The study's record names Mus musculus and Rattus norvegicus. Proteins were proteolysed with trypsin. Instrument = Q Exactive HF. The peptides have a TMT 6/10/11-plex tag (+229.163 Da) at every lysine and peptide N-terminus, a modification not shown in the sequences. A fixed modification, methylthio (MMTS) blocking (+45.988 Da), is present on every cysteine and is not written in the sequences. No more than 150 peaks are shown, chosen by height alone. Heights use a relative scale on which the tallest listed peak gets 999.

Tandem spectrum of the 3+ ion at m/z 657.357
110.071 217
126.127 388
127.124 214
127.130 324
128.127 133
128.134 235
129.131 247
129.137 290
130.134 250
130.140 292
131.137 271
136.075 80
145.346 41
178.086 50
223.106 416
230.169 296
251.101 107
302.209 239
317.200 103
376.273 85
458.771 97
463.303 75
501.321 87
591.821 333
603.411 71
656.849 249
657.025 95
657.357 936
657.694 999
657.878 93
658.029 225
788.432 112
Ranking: {"SIAATDHEPTDARK": "90%"}
Mods: only the fixed ones; Chemical formula: C78[13C]8H142N22[15N]2O28; Intensity explained: 84%; Bond coverage: 6 of 13; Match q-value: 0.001; Neutral mass: 1969.049 Da; Order taken from the database: I2-A3, A4-D6, H7-E8, P9-D11, A12-R13
Fragment ions: y1 = 376.273, y3 = 603.411, y3(2+) = 302.209, y6(2+) = 458.771, y8(2+) = 591.821, b1 = 317.200, b3 = 501.321, b6 = 788.432, precursor(3+) = 657.357, Imm-H = 110.071, whole tag = 230.169, reporter = 126.127, reporter = 127.124, reporter = 127.130, reporter = 128.127, reporter = 128.134, reporter = 129.131, reporter = 129.137, reporter = 130.134, reporter = 130.140, reporter = 131.137, precursor(3+)+i = 657.694, precursor(3+)+2i = 658.029